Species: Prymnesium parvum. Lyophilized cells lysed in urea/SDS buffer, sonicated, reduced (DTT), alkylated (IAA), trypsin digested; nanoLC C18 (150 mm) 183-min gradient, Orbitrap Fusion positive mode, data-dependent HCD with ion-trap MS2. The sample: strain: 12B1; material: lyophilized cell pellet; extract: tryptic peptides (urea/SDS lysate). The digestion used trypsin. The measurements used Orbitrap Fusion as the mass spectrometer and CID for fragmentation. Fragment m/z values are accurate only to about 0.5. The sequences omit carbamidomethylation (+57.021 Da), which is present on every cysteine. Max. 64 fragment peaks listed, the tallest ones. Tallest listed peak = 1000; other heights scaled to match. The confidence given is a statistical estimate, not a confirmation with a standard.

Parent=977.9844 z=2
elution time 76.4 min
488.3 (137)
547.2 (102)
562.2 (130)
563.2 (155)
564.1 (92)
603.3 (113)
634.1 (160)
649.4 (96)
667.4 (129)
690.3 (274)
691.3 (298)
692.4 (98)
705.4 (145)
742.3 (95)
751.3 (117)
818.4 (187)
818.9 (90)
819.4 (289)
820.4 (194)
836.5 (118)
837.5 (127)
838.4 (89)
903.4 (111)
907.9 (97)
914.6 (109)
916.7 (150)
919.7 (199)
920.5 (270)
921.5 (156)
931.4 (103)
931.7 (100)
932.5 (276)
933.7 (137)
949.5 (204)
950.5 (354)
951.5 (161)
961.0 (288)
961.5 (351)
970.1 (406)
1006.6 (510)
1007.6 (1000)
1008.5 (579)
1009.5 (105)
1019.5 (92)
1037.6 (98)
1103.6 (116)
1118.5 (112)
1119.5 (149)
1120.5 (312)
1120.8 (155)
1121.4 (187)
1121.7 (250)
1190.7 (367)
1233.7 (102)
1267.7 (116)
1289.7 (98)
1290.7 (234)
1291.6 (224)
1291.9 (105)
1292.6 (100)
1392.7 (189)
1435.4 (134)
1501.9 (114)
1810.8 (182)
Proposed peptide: AAATSYTGLLSTQSDNNIK
Estimated confidence: 0.90
Alternative assignments: none close
Molecular formula: C82H135N23O32 | Theoretical neutral mass: 1953.9643 Da | Matched intensity: 19% | Bond coverage: 8 of 18 | Protein's organism: Prymnesium parvum | Observed mass: 1953.954 Da | Residues whose order the peaks leave open: A1-T7, G8-L9, N16-K19
Ions assigned: 488.3 y4, 547.2 b6-18, 603.3 y5, 690.3 y6, 705.4 b8-18, 818.4 y7, 836.5 b9, 919.7 y8, 931.4 b10-18, 949.5 b10, 1006.6 y9, 1119.5 y10, 1289.7 y12